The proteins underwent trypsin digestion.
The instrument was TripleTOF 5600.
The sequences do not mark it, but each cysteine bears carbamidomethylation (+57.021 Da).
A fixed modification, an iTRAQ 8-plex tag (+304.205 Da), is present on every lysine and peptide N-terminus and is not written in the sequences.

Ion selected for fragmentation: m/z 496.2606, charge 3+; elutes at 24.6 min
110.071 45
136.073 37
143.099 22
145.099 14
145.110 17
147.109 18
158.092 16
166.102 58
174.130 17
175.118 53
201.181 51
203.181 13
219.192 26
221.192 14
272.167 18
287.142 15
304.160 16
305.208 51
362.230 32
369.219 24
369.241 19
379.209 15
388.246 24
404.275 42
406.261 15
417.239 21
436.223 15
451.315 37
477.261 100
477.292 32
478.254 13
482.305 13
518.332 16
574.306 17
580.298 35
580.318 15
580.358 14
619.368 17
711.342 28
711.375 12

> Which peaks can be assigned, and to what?
175.118 -> y1 +R, 304.160 -> y2 +E, 417.239 -> y3 +I, 580.318 -> y4 +Y, 711.342 -> y5 +M, 404.275 -> b1 +V, 518.332 -> b2 +N, 158.092 -> y1-NH3, 619.368 -> a3, 136.073 -> immonium Y, 305.208 -> whole tag

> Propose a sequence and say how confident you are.
VNEEMYIER
Est. probability: 0.90

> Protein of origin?
Calcium dependent secretion activator (CADPS, A0ABI7XQ34), residues 1327 to 1335.

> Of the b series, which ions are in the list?
b1 and b2.

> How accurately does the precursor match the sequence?
The calculated m/z comes out at 496.2553, for an error of +10.7 ppm.